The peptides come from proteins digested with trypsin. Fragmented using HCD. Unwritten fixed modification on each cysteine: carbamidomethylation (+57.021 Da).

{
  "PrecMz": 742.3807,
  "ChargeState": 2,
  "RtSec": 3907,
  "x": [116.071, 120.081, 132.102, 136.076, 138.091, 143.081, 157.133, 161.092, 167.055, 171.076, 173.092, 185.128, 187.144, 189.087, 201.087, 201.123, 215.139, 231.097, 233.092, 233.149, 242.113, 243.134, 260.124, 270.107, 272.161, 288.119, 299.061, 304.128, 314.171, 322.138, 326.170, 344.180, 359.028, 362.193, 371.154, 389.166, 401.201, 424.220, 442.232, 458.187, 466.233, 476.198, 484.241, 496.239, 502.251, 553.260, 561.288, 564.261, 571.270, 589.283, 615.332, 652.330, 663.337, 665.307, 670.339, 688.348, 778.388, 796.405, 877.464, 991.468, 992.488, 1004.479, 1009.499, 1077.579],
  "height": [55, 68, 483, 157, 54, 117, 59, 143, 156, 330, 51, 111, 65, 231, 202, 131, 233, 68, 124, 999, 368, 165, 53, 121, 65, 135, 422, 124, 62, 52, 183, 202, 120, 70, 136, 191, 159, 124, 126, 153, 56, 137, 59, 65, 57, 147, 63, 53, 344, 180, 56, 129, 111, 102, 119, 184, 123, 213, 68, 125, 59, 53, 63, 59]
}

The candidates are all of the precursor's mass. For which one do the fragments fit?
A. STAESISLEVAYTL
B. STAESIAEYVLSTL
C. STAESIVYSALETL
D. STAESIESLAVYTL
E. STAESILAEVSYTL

Option C: STAESIVYSALETL. Tally of matched b and y ions: 7 for A, 7 for B, 10 for C, 7 for D and 7 for E.

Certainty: 0.99
Assignments: y1 (132.102); y2 (233.149); y3 (362.193); y7 (796.405); b2 (189.087); b3 (260.124); b4 (389.166); b5 (476.198); b6 (589.283); b7 (688.348); y2-H2O (215.139); y3-H2O (344.180); y6-H2O (615.332); y7-H2O (778.388); y8-H2O (877.464); y10-H2O (1077.579); b2-H2O (171.076); b3-H2O (242.113); b4-H2O (371.154); b5-H2O (458.187); b6-H2O (571.270); b7-H2O (670.339); b10-H2O (991.468); a2 (161.092); a6 (561.288); internal-AL-CO (157.133); internal-TA (173.092); internal-AL (185.128); internal-AE (201.087); internal-SI (201.123); internal-ET (231.097); internal-LE (243.134); internal-AES-H2O (270.107); internal-SAL (272.161); internal-AES (288.119); internal-YSA-H2O (304.128); internal-ALE (314.171); internal-YSA (322.138); internal-AESI (401.201); Y immonium (136.076)